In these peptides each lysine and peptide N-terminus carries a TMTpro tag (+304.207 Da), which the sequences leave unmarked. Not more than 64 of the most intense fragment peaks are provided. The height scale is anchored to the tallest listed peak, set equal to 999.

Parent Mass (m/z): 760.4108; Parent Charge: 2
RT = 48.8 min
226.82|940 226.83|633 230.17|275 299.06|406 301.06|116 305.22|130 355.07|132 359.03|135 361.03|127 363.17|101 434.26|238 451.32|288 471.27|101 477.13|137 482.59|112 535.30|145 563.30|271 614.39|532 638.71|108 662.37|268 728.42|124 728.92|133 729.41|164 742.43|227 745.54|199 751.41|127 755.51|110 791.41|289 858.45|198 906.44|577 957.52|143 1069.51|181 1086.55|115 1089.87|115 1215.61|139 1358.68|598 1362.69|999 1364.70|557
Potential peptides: {"EEVEDYK": 0.99}
Modified residues: only the fixed ones; Molecular formula: C55[13C]14H108N10[15N]4O23; Monoisotopic mass: 1518.8063 Da; Bonds covered: 6 of 6; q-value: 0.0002; From protein: Peptide chain release factor 3 (prfC, Q6ML87); Residues: 199-205; Precursor neutral mass: 1518.807 Da; Order not fixed by the main ion series: none
Peak annotations: 451.32 y1 | 614.39 y2 | 729.41 y3 | 858.45 y4 | 957.52 y5 | 1086.55 y6 | 434.26 b1 | 563.30 b2 | 662.37 b3 | 791.41 b4 | 906.44 b5 | 1069.51 b6 | 535.30 a2 | 751.41 precursor-H2O²⁺ | 305.22 tag ion

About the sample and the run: The biological source of the sample is Bdellovibrio bacteriovorus HD100. Experimental condition: strain: HD100 and K-12 MG1655; material: cell pellet; genotype: wild type; medium: Ca/HEPES buffer. The digesting enzyme was trypsin. The instrument was Orbitrap Fusion Lumos.